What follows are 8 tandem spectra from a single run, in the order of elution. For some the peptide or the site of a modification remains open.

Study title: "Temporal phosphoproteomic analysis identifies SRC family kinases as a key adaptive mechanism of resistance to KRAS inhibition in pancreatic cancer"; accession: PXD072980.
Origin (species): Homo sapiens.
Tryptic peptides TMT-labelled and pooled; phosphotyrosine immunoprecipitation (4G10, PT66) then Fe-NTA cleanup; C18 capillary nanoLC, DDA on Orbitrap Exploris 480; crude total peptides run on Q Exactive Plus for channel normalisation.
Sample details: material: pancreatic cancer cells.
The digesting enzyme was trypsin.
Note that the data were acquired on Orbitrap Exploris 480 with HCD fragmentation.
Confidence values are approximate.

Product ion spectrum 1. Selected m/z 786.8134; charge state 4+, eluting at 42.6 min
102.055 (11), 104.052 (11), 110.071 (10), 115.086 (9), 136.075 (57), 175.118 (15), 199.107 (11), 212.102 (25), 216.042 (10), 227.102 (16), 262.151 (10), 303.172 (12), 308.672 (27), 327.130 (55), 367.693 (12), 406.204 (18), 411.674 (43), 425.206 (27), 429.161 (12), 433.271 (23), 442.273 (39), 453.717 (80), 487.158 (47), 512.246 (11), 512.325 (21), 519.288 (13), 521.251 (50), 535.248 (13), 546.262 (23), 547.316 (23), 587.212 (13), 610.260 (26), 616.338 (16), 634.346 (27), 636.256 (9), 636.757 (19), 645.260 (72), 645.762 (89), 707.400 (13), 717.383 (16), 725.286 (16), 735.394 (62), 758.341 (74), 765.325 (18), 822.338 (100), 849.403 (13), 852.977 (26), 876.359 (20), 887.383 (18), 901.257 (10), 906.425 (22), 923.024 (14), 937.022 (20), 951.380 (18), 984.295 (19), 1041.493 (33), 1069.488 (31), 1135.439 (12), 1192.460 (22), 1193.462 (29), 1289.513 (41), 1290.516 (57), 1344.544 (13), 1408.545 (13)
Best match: (+304.21)-QNSTPESDY(+79.97)DNTPNDMEPDGM(+15.99)GSSR (prob. 0.85); or (+304.21)-QNSTPESDYDNT(+79.97)PNDMEPDGM(+15.99)GSSR (prob. 0.10)
Same sequence; the site is what is uncertain.
Share of listed intensity explained: 42% | Observed mass: 3143.224 Da | Order not shown by the fragments: P5-T12, P13-M16, G20-M21, G22-S23
Peak assignments, taking the likeliest candidate:
102.055 (11) imm(E), 104.052 (11) imm(M), 110.071 (10) n/a, 115.086 (9) n/a, 136.075 (57) imm(Y), 175.118 (15) y1, 199.107 (11) n/a, 212.102 (25) n/a, 216.042 (10) imm(Y(ph)), 227.102 (16) n/a, 262.151 (10) y2, 303.172 (12) n/a, 308.672 (27) n/a, 327.130 (55) int PND, 367.693 (12) n/a, 406.204 (18) y4, 411.674 (43) y8++, 425.206 (27) n/a, 429.161 (12) int PESD, 433.271 (23) b1, 442.273 (39) n/a, 453.717 (80) n/a, 487.158 (47) n/a, 512.246 (11) n/a, 512.325 (21) n/a, 519.288 (13) n/a, 521.251 (50) n/a, 535.248 (13) n/a, 546.262 (23) y6-CH4SO, 547.316 (23) b2, 587.212 (13) int PNDME, 610.260 (26) y6, 616.338 (16) b3-H2O, 634.346 (27) b3, 636.256 (9) n/a, 636.757 (19) n/a, 645.260 (72) n/a, 645.762 (89) n/a, 707.400 (13) a4, 717.383 (16) b4-H2O, 725.286 (16) y7, 735.394 (62) b4, 758.341 (74) y8-CH4SO, 765.325 (18) n/a, 822.338 (100) y8, 849.403 (13) n/a, 852.977 (26) n/a, 876.359 (20) n/a, 887.383 (18) y9-CH4SO, 901.257 (10) n/a, 906.425 (22) n/a, 923.024 (14) n/a, 937.022 (20) n/a, 951.380 (18) y9, 984.295 (19) n/a, 1041.493 (33) n/a, 1069.488 (31) n/a, 1135.439 (12) n/a, 1192.460 (22) n/a, 1193.462 (29) n/a, 1289.513 (41) n/a, 1290.516 (57) n/a, 1344.544 (13) y13-CH4SO, 1408.545 (13) y13

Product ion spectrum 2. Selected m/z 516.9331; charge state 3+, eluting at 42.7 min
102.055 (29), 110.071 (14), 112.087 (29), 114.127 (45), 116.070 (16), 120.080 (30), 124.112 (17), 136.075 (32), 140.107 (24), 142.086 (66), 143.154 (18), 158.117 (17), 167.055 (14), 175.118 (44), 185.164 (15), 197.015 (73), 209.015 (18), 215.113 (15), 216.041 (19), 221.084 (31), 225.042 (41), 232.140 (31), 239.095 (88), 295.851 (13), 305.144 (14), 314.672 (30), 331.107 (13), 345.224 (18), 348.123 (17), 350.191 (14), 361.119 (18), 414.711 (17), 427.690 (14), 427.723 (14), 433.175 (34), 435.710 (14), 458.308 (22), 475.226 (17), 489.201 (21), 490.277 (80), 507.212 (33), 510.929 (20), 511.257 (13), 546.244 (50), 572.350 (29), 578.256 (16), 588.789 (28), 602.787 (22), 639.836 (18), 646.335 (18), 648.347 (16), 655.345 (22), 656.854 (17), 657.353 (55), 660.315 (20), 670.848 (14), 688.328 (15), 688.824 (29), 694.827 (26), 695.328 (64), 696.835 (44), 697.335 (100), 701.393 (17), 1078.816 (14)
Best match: (+304.21)-GRSY(+79.97)ENLLGR (prob. 0.99)
Share of listed intensity explained: 22% | Observed mass: 1547.777 Da | Order not shown by the fragments: G1-Y4
Peak assignments:
102.055 (29) imm(E), 110.071 (14) n/a, 112.087 (29) imm(R-NH3), 114.127 (45) n/a, 116.070 (16) n/a, 120.080 (30) n/a, 124.112 (17) n/a, 136.075 (32) imm(Y), 140.107 (24) n/a, 142.086 (66) n/a, 143.154 (18) n/a, 158.117 (17) n/a, 167.055 (14) n/a, 175.118 (44) y1, 185.164 (15) n/a, 197.015 (73) n/a, 209.015 (18) n/a, 215.113 (15) y2-NH3, 216.041 (19) imm(Y(ph)), 221.084 (31) n/a, 225.042 (41) n/a, 232.140 (31) y2, 239.095 (88) n/a, 295.851 (13) n/a, 305.144 (14) n/a, 314.672 (30) n/a, 331.107 (13) n/a, 345.224 (18) y3, 348.123 (17) n/a, 350.191 (14) n/a, 361.119 (18) n/a, 414.711 (17) n/a, 427.690 (14) n/a, 427.723 (14) n/a, 433.175 (34) n/a, 435.710 (14) n/a, 458.308 (22) y4, 475.226 (17) n/a, 489.201 (21) n/a, 490.277 (80) n/a, 507.212 (33) n/a, 510.929 (20) parent-H2O+++, 511.257 (13) parent-NH3+++, 546.244 (50) b6++, 572.350 (29) y5, 578.256 (16) n/a, 588.789 (28) n/a, 602.787 (22) b7++, 639.836 (18) n/a, 646.335 (18) n/a, 648.347 (16) n/a, 655.345 (22) n/a, 656.854 (17) n/a, 657.353 (55) n/a, 660.315 (20) n/a, 670.848 (14) n/a, 688.328 (15) n/a, 688.824 (29) n/a, 694.827 (26) n/a, 695.328 (64) n/a, 696.835 (44) n/a, 697.335 (100) n/a, 701.393 (17) y6, 1078.816 (14) n/a

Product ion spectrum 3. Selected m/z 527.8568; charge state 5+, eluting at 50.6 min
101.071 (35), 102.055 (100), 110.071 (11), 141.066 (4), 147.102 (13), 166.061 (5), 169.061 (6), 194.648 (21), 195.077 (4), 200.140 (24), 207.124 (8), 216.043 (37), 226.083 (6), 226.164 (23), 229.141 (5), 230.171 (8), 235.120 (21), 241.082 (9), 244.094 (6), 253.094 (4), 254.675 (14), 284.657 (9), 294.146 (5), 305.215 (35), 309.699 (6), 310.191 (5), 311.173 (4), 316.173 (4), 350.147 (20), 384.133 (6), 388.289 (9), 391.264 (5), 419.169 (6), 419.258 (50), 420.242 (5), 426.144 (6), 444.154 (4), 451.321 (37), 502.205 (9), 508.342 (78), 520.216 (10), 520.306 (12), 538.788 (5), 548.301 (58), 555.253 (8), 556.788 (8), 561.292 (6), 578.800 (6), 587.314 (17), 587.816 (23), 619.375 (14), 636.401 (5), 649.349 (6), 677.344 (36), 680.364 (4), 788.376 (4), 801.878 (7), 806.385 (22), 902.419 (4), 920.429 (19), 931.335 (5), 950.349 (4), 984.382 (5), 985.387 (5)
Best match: (+304.21)-NEEENIY(+79.97)SVPHDSTQGK(+304.21) (prob. 0.90); or (+304.21)-NEEENIYS(+79.97)VPHDSTQGK(+304.21) (prob. 0.05)
Same sequence; the site is what is uncertain.
Share of listed intensity explained: 78% | Observed mass: 2634.248 Da | Order not shown by the fragments: S8-V9, H11-T14
Peak assignments, taking the likeliest candidate:
101.071 (35) imm(Q), 102.055 (100) imm(E), 110.071 (11) imm(H), 141.066 (4) n/a, 147.102 (13) n/a, 166.061 (5) n/a, 169.061 (6) n/a, 194.648 (21) n/a, 195.077 (4) n/a, 200.140 (24) n/a, 207.124 (8) int PH-CO, 216.043 (37) imm(Y(ph)), 226.083 (6) int EN-H2O, 226.164 (23) y1++, 229.141 (5) n/a, 230.171 (8) n/a, 235.120 (21) int PH, 241.082 (9) n/a, 244.094 (6) int EN, 253.094 (4) int HD, 254.675 (14) y2++, 284.657 (9) n/a, 294.146 (5) n/a, 305.215 (35) cleaved tag, 309.699 (6) n/a, 310.191 (5) y3-NH3++, 311.173 (4) n/a, 316.173 (4) n/a, 350.147 (20) int PHD, 384.133 (6) n/a, 388.289 (9) n/a, 391.264 (5) a1, 419.169 (6) n/a, 419.258 (50) b1, 420.242 (5) n/a, 426.144 (6) int IY(+79.97)S-H2O, 444.154 (4) int IY(+79.97)S, 451.321 (37) y1, 502.205 (9) n/a, 508.342 (78) y2, 520.216 (10) n/a, 520.306 (12) a2, 538.788 (5) y7++, 548.301 (58) b2, 555.253 (8) n/a, 556.788 (8) n/a, 561.292 (6) n/a, 578.800 (6) y8-NH3++, 587.314 (17) y8++, 587.816 (23) y8++ isotope, 619.375 (14) y3-NH3, 636.401 (5) y3, 649.349 (6) a3, 677.344 (36) b3, 680.364 (4) y10++, 788.376 (4) b4-H2O, 801.878 (7) y11++, 806.385 (22) b4, 902.419 (4) b5-H2O, 920.429 (19) b5, 931.335 (5) n/a, 950.349 (4) n/a, 984.382 (5) n/a, 985.387 (5) n/a

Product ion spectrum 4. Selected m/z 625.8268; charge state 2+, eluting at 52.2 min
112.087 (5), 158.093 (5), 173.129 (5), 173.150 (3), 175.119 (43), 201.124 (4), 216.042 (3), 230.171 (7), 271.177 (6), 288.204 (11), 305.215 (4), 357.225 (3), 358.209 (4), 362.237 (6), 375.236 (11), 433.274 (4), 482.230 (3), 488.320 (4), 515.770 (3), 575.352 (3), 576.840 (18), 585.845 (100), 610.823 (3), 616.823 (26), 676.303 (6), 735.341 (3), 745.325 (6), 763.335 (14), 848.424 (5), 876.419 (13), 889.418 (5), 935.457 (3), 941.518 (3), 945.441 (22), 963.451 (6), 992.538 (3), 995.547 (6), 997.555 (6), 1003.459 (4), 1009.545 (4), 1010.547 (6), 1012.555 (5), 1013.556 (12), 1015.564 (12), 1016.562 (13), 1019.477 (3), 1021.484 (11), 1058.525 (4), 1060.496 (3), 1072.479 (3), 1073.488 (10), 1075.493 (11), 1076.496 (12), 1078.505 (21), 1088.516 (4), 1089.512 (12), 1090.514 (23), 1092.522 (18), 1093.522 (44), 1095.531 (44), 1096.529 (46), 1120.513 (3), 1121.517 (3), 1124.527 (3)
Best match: (+304.21)-GAY(+79.97)SLSIR (prob. 0.99)
Share of listed intensity explained: 34% | Observed mass: 1249.639 Da | Order not shown by the fragments: none
Peak assignments:
112.087 (5) imm(R-NH3), 158.093 (5) y1-NH3, 173.129 (5) n/a, 173.150 (3) n/a, 175.119 (43) y1, 201.124 (4) n/a, 216.042 (3) imm(Y(ph)), 230.171 (7) n/a, 271.177 (6) y2-NH3, 288.204 (11) y2, 305.215 (4) cleaved tag, 357.225 (3) y3-H2O, 358.209 (4) y3-NH3, 362.237 (6) b1, 375.236 (11) y3, 433.274 (4) b2, 482.230 (3) n/a, 488.320 (4) y4, 515.770 (3) n/a, 575.352 (3) y5, 576.840 (18) parent-H3PO4++, 585.845 (100) n/a, 610.823 (3) n/a, 616.823 (26) parent-H2O++, 676.303 (6) b3, 735.341 (3) a4, 745.325 (6) b4-H2O, 763.335 (14) b4, 848.424 (5) a5, 876.419 (13) b5, 889.418 (5) y7, 935.457 (3) a6, 941.518 (3) n/a, 945.441 (22) b6-H2O, 963.451 (6) b6, 992.538 (3) n/a, 995.547 (6) n/a, 997.555 (6) n/a, 1003.459 (4) n/a, 1009.545 (4) n/a, 1010.547 (6) n/a, 1012.555 (5) n/a, 1013.556 (12) n/a, 1015.564 (12) n/a, 1016.562 (13) n/a, 1019.477 (3) n/a, 1021.484 (11) n/a, 1058.525 (4) b7-H2O, 1060.496 (3) n/a, 1072.479 (3) n/a, 1073.488 (10) n/a, 1075.493 (11) n/a, 1076.496 (12) n/a, 1078.505 (21) n/a, 1088.516 (4) n/a, 1089.512 (12) n/a, 1090.514 (23) n/a, 1092.522 (18) n/a, 1093.522 (44) n/a, 1095.531 (44) n/a, 1096.529 (46) n/a, 1120.513 (3) n/a, 1121.517 (3) n/a, 1124.527 (3) n/a

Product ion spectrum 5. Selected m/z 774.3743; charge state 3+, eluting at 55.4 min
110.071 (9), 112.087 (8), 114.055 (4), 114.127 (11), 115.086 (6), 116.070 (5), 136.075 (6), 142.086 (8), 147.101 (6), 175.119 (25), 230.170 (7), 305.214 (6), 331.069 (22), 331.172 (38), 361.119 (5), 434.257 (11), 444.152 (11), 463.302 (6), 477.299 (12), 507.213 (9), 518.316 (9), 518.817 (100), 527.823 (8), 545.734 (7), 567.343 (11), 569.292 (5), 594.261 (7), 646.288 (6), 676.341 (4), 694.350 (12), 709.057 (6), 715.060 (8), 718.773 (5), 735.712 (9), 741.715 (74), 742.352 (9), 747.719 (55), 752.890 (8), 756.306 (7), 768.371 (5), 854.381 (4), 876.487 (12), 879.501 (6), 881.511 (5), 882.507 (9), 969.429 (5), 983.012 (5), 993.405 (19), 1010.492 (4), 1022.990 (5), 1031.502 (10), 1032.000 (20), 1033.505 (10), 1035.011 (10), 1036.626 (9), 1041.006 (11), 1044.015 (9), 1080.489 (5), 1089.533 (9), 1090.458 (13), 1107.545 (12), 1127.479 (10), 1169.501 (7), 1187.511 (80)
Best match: (+304.21)-ESK(+304.21)T(+79.97)PPPY(+79.97)SVYER (prob. 0.55); or (+304.21)-ESK(+304.21)T(+79.97)PPPYSVY(+79.97)ER (prob. 0.40)
Same sequence; the site is what is uncertain.
Observed mass: 2320.101 Da
Peak assignments, taking the likeliest candidate:
110.071 (9) n/a, 112.087 (8) imm(R-NH3), 114.055 (4) n/a, 114.127 (11) n/a, 115.086 (6) n/a, 116.070 (5) n/a, 136.075 (6) imm(Y), 142.086 (8) n/a, 147.101 (6) n/a, 175.119 (25) y1, 230.170 (7) n/a, 305.214 (6) cleaved tag, 331.069 (22) int Y(+79.97)S, 331.172 (38) n/a, 361.119 (5) n/a, 434.257 (11) b1, 444.152 (11) n/a, 463.302 (6) n/a, 477.299 (12) b3++, 507.213 (9) n/a, 518.316 (9) n/a, 518.817 (100) b4-H3PO4++, 527.823 (8) n/a, 545.734 (7) y8++, 567.343 (11) b5-H3PO4++, 569.292 (5) n/a, 594.261 (7) y9++, 646.288 (6) n/a, 676.341 (4) n/a, 694.350 (12) n/a, 709.057 (6) n/a, 715.060 (8) n/a, 718.773 (5) n/a, 735.712 (9) n/a, 741.715 (74) parent-H3PO4+++, 742.352 (9) n/a, 747.719 (55) n/a, 752.890 (8) n/a, 756.306 (7) n/a, 768.371 (5) parent-H2O+++, 854.381 (4) n/a, 876.487 (12) n/a, 879.501 (6) n/a, 881.511 (5) n/a, 882.507 (9) n/a, 969.429 (5) n/a, 983.012 (5) n/a, 993.405 (19) y7, 1010.492 (4) n/a, 1022.990 (5) n/a, 1031.502 (10) n/a, 1032.000 (20) n/a, 1033.505 (10) n/a, 1035.011 (10) n/a, 1036.626 (9) b4-H3PO4, 1041.006 (11) n/a, 1044.015 (9) n/a, 1080.489 (5) n/a, 1089.533 (9) n/a, 1090.458 (13) y8, 1107.545 (12) n/a, 1127.479 (10) n/a, 1169.501 (7) y9-H2O, 1187.511 (80) y9

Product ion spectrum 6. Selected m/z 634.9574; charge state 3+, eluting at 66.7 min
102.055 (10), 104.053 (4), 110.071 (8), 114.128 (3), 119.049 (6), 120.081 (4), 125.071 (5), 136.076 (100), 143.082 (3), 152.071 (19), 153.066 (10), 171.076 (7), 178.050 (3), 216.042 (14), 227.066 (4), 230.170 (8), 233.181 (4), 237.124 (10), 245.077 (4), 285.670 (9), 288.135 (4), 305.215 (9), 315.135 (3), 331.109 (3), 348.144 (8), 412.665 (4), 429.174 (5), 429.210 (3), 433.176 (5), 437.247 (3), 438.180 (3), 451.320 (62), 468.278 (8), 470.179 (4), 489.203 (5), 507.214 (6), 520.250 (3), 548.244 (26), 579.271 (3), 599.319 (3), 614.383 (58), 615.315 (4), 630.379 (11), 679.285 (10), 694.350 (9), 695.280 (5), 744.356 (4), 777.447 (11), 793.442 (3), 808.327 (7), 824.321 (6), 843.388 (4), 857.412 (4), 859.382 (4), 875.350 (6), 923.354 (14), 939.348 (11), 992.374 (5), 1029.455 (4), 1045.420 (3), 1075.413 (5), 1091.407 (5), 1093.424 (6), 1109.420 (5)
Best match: (+304.21)-TPY(+79.97)EGNY(+79.97)YK(+304.21) (prob. 0.65); or (+304.21)-TPY(+79.97)EGNYY(+79.97)K(+304.21) (prob. 0.20); or (+304.21)-T(+79.97)PY(+79.97)EGNYYK(+304.21) (prob. 0.10)
Same sequence; the site is what is uncertain.
Observed mass: 1901.850 Da
Peak assignments, taking the likeliest candidate:
102.055 (10) imm(E), 104.053 (4) n/a, 110.071 (8) n/a, 114.128 (3) n/a, 119.049 (6) n/a, 120.081 (4) n/a, 125.071 (5) n/a, 136.076 (100) imm(Y), 143.082 (3) n/a, 152.071 (19) n/a, 153.066 (10) n/a, 171.076 (7) n/a, 178.050 (3) n/a, 216.042 (14) imm(Y(ph)), 227.066 (4) n/a, 230.170 (8) n/a, 233.181 (4) n/a, 237.124 (10) n/a, 245.077 (4) n/a, 285.670 (9) n/a, 288.135 (4) n/a, 305.215 (9) cleaved tag, 315.135 (3) n/a, 331.109 (3) n/a, 348.144 (8) n/a, 412.665 (4) n/a, 429.174 (5) n/a, 429.210 (3) y3++, 433.176 (5) n/a, 437.247 (3) n/a, 438.180 (3) n/a, 451.320 (62) y1, 468.278 (8) n/a, 470.179 (4) n/a, 489.203 (5) n/a, 507.214 (6) n/a, 520.250 (3) n/a, 548.244 (26) n/a, 579.271 (3) n/a, 599.319 (3) n/a, 614.383 (58) y2, 615.315 (4) n/a, 630.379 (11) n/a, 679.285 (10) n/a, 694.350 (9) n/a, 695.280 (5) n/a, 744.356 (4) n/a, 777.447 (11) n/a, 793.442 (3) n/a, 808.327 (7) n/a, 824.321 (6) n/a, 843.388 (4) n/a, 857.412 (4) y3, 859.382 (4) n/a, 875.350 (6) n/a, 923.354 (14) n/a, 939.348 (11) n/a, 992.374 (5) n/a, 1029.455 (4) n/a, 1045.420 (3) n/a, 1075.413 (5) n/a, 1091.407 (5) n/a, 1093.424 (6) n/a, 1109.420 (5) n/a

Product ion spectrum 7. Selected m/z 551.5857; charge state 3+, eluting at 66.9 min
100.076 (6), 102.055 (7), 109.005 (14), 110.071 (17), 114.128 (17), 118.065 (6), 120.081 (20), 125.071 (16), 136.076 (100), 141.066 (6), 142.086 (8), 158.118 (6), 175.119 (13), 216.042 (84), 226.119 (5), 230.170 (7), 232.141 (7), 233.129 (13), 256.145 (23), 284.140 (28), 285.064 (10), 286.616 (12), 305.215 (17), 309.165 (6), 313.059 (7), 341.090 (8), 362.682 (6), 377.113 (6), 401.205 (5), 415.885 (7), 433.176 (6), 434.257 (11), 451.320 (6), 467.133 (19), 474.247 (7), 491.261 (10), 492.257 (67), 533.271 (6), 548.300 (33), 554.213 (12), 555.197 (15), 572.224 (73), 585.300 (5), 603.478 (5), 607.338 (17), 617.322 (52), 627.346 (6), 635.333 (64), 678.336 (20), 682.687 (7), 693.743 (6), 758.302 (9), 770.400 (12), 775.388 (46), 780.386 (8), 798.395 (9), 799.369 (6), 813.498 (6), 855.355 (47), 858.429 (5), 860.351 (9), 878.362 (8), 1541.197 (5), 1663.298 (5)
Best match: (+304.21)-ENSYPWPY(+79.97)GR (prob. 0.99)
Share of listed intensity explained: 60% | Observed mass: 1651.735 Da | Order not shown by the fragments: P7-Y8
Peak assignments:
100.076 (6) n/a, 102.055 (7) imm(E), 109.005 (14) n/a, 110.071 (17) n/a, 114.128 (17) n/a, 118.065 (6) n/a, 120.081 (20) n/a, 125.071 (16) n/a, 136.076 (100) imm(Y), 141.066 (6) n/a, 142.086 (8) n/a, 158.118 (6) n/a, 175.119 (13) y1, 216.042 (84) imm(Y(ph)), 226.119 (5) n/a, 230.170 (7) n/a, 232.141 (7) y2, 233.129 (13) n/a, 256.145 (23) int PW-CO, 284.140 (28) int PW, 285.064 (10) n/a, 286.616 (12) y4++, 305.215 (17) cleaved tag, 309.165 (6) n/a, 313.059 (7) n/a, 341.090 (8) int PY(+79.97), 362.682 (6) n/a, 377.113 (6) n/a, 401.205 (5) n/a, 415.885 (7) n/a, 433.176 (6) n/a, 434.257 (11) b1, 451.320 (6) n/a, 467.133 (19) n/a, 474.247 (7) n/a, 491.261 (10) n/a, 492.257 (67) n/a, 533.271 (6) n/a, 548.300 (33) b2, 554.213 (12) y4-H2O, 555.197 (15) y4-NH3, 572.224 (73) y4, 585.300 (5) n/a, 603.478 (5) n/a, 607.338 (17) a3, 617.322 (52) b3-H2O, 627.346 (6) n/a, 635.333 (64) b3, 678.336 (20) n/a, 682.687 (7) n/a, 693.743 (6) n/a, 758.302 (9) y5, 770.400 (12) a4, 775.388 (46) n/a, 780.386 (8) b4-H2O, 798.395 (9) b4, 799.369 (6) n/a, 813.498 (6) n/a, 855.355 (47) y6, 858.429 (5) n/a, 860.351 (9) n/a, 878.362 (8) n/a, 1541.197 (5) n/a, 1663.298 (5) n/a

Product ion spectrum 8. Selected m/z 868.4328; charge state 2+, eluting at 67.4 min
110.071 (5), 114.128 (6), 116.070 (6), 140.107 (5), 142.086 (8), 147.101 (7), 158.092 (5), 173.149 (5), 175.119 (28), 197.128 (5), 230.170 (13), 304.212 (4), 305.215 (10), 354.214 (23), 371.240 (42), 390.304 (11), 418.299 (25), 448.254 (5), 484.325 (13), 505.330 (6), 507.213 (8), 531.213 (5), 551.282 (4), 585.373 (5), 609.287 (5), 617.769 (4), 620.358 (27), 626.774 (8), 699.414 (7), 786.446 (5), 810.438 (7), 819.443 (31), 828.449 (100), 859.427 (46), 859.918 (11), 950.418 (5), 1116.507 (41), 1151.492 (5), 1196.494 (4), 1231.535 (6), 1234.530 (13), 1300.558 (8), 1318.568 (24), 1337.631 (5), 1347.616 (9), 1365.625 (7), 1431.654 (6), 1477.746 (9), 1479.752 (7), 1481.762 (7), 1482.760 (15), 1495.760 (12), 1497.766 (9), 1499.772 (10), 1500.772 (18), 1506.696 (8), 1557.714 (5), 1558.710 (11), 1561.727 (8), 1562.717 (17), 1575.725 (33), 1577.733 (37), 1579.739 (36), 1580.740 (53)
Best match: (+304.21)-LSDSY(+79.97)SNTLPVR (prob. 0.99)
Share of listed intensity explained: 45% | Observed mass: 1734.851 Da | Order not shown by the fragments: S4-Y5, P10-V11
Peak assignments:
110.071 (5) n/a, 114.128 (6) n/a, 116.070 (6) n/a, 140.107 (5) n/a, 142.086 (8) n/a, 147.101 (7) n/a, 158.092 (5) y1-NH3, 173.149 (5) n/a, 175.119 (28) y1, 197.128 (5) int PV, 230.170 (13) n/a, 304.212 (4) n/a, 305.215 (10) cleaved tag, 354.214 (23) y3-NH3, 371.240 (42) y3, 390.304 (11) a1, 418.299 (25) b1, 448.254 (5) n/a, 484.325 (13) y4, 505.330 (6) b2, 507.213 (8) n/a, 531.213 (5) n/a, 551.282 (4) n/a, 585.373 (5) y5, 609.287 (5) n/a, 617.769 (4) n/a, 620.358 (27) b3, 626.774 (8) n/a, 699.414 (7) y6, 786.446 (5) y7, 810.438 (7) n/a, 819.443 (31) parent-H3PO4++, 828.449 (100) n/a, 859.427 (46) parent-H2O++, 859.918 (11) parent-NH3++, 950.418 (5) b5, 1116.507 (41) y9, 1151.492 (5) b7, 1196.494 (4) n/a, 1231.535 (6) y10, 1234.530 (13) b8-H2O, 1300.558 (8) y11-H2O, 1318.568 (24) y11, 1337.631 (5) a9, 1347.616 (9) b9-H2O, 1365.625 (7) b9, 1431.654 (6) n/a, 1477.746 (9) n/a, 1479.752 (7) n/a, 1481.762 (7) n/a, 1482.760 (15) n/a, 1495.760 (12) n/a, 1497.766 (9) n/a, 1499.772 (10) n/a, 1500.772 (18) n/a, 1506.696 (8) n/a, 1557.714 (5) n/a, 1558.710 (11) n/a, 1561.727 (8) n/a, 1562.717 (17) n/a, 1575.725 (33) n/a, 1577.733 (37) n/a, 1579.739 (36) n/a, 1580.740 (53) n/a